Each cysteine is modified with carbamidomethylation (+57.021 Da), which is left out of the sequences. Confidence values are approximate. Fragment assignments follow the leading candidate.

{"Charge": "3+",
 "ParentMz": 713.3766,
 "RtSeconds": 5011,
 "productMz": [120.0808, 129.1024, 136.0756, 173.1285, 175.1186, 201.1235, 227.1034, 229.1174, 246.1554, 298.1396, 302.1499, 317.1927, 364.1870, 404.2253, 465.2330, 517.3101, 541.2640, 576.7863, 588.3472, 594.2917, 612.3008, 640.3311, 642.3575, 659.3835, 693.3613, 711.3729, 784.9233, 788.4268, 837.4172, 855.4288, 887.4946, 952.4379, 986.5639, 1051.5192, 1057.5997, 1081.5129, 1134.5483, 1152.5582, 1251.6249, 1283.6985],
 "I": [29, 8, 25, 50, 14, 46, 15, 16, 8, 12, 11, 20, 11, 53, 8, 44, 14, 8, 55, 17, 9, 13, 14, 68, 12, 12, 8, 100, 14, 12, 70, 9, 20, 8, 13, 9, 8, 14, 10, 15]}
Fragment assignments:
m/z 175.1186: y1
m/z 246.1554: y2
m/z 317.1927: y3
m/z 404.2253: y4
m/z 517.3101: y5
m/z 588.3472: y6
m/z 659.3835: y7
m/z 788.4268: y8
m/z 887.4946: y9
m/z 986.5639: y10
m/z 1057.5997: y11
m/z 1283.6985: y13
m/z 642.3575: y13++
m/z 201.1235: b2
m/z 364.1870: b3
m/z 465.2330: b4
m/z 612.3008: b5
m/z 711.3729: b6
m/z 855.4288: b8
m/z 1081.5129: b10
m/z 1152.5582: b11
m/z 1251.6249: b12
m/z 594.2917: b5-H2O
m/z 693.3613: b6-H2O
m/z 837.4172: b8-H2O
m/z 1134.5483: b11-H2O
m/z 173.1285: a2
m/z 227.1034: int. PE
m/z 229.1174: int. VE
m/z 298.1396: int. PEA
m/z 120.0808: imm F
m/z 136.0756: imm Y
Peptide: TVYTFVGSPEAVVEAALSAAR - 99%
PTMs: none; Bonds covered: 17 of 20; Order not shown by the fragments: T1-V2, G7-S8, P9-E10

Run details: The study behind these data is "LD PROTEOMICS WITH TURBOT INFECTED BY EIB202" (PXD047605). The biological material was derived from Scophthalmus maximus. Recorded for this sample: material: liver lipid droplets; time: 48 hours post-injection; treatment: PBS injection (control). Proteins were digested with trypsin. Measured on Q Exactive HF (HCD).